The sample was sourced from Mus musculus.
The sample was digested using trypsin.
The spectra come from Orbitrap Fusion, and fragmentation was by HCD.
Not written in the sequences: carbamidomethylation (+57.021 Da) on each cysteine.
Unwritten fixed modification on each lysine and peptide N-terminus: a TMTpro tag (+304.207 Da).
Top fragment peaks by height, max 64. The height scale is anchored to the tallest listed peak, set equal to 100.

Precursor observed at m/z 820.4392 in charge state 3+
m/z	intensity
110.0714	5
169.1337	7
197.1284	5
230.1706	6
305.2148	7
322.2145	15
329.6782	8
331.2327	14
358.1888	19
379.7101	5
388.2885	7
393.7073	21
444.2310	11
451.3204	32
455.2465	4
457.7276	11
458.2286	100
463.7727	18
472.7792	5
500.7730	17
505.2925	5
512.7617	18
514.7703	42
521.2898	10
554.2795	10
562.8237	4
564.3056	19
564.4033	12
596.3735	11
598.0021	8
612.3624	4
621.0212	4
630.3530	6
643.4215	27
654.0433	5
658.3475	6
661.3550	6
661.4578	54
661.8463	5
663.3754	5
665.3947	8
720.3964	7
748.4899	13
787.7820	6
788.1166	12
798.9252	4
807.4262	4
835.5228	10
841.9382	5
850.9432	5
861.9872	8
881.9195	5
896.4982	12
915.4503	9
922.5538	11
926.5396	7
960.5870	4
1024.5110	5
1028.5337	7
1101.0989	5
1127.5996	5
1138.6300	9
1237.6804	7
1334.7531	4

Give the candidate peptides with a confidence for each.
{"RIS(ph)PADTPVSESSSPLK": 0.99}

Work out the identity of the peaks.
661.46 y3, 451.32 y1, 643.42 b3-H3PO4, 463.77 b6-H3PO4^2+, 512.76 b6^2+, 322.21 b3-H3PO4^2+, 331.23 y3^2+, 748.49 y4, 564.40 y2, 788.12 p-H3PO4^3+ isotope, 922.55 y6, 554.28 b7-H2O^2+, 835.52 y5, 1138.63 y8, 169.13 PV-CO internal, 720.40 b11-H3PO4^2+, 926.54 b6-H3PO4, 305.21 tag ion, 787.78 p-H3PO4^3+, 850.94 b14-H3PO4^2+, 1024.51 b6, 197.13 PV internal, 1334.75 y10, 612.36 b9-H3PO4^2+, 807.43 b13-H3PO4^2+, 455.25 b5^2+, 562.82 b8-H3PO4^2+